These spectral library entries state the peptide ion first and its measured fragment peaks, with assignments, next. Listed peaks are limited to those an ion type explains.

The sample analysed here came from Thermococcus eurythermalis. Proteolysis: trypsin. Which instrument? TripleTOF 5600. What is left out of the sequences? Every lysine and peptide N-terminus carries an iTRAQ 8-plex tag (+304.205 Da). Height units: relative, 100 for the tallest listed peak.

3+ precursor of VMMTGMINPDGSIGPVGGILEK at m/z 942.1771
(311.172,15) <internal-GPVG>;
(404.279,70) <b(1)>;
(507.323,16) <a(2)>;
(580.359,12) <y(2)>;
(666.361,13) <b(3)>;
(693.448,39) <y(3)>;
(767.410,24) <b(4)>;
(824.419,52) <b(5)>;
(927.477,15) <a(6)>;
(955.461,100) <b(6)>;
(1068.544,82) <b(7)>;
(1173.708,57) <y(9)>;
(1182.595,81) <b(8)>;
(1394.684,20) <b(10)>
Match probability: 99%

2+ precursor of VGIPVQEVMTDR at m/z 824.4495
(175.118,15) <y(1)>;
(305.212,5) <whole tag>;
(325.189,4) <internal-PVQ>;
(376.284,7) <a(1)>;
(404.276,25) <b(1)>;
(433.306,2) <a(2)>;
(454.227,5) <internal-PVQE>;
(461.299,26) <b(2)>;
(522.242,3) <y(4)>;
(553.298,5) <internal-PVQEV>;
(621.310,5) <y(5)>;
(770.508,4) <b(5)>;
(878.395,3) <y(7)>;
(1027.607,4) <b(7)>;
(1057.511,3) <y(9)-NH3>;
(1074.510,52) <y(9)>;
(1126.674,3) <b(8)>;
(1187.611,8) <y(10)>;
(1244.626,27) <y(11)>;
(1473.787,2) <b(11)>;
(1647.908,100) <precursor>
Match probability: 99%